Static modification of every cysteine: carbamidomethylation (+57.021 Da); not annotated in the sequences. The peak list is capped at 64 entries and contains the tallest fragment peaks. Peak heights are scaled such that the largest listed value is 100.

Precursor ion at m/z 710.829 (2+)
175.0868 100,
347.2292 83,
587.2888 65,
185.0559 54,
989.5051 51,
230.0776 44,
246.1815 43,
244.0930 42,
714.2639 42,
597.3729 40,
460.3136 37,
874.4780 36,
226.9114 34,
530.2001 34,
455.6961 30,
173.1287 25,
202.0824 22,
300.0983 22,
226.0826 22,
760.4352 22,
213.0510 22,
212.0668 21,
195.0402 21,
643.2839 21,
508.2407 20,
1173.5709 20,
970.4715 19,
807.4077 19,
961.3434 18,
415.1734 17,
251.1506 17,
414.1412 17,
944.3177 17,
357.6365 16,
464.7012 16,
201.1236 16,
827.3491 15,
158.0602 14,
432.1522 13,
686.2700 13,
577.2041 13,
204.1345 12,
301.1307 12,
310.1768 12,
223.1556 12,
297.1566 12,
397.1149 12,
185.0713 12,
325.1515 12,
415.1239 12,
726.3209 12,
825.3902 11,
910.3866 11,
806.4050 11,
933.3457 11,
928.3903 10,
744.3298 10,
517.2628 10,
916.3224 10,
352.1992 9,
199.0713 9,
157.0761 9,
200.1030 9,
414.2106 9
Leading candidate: DNW[Oxidation]DNYHITVK (90%)
Mods: oxidation on W3
Monoisotopic mass: 1419.6419 Da
Neutral mass: 1419.643 Da
Order taken from the database: D1-N2, V10-K11
Peak assignments: y2 at 246.1815 | y3 at 347.2292 | y4 at 460.3136 | y5 at 597.3729 | y6 at 760.4352 | y7 at 874.4780 | y8 at 989.5051 | b2 at 230.0776 | b3 at 432.1522 | b7 at 961.3434 | y9-H2O at 1173.5709 | y9-H2O 2+ at 587.2888 | b2-H2O at 212.0668 | b2-NH3 at 213.0510 | b3-H2O at 414.1412 | b3-NH3 at 415.1239 | b7-NH3 at 944.3177 | a2 at 202.0824 | a7 at 933.3457 | int. HIT at 352.1992 | int. YHI at 414.2106 | int. NYH at 415.1734 | int. DNYH at 530.2001

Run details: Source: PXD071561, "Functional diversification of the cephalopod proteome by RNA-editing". The sample is from Doryteuthis pealeii. Peptides were produced with trypsin as the protease. Instrument: Orbitrap Exploris 480 (fragmentation by HCD).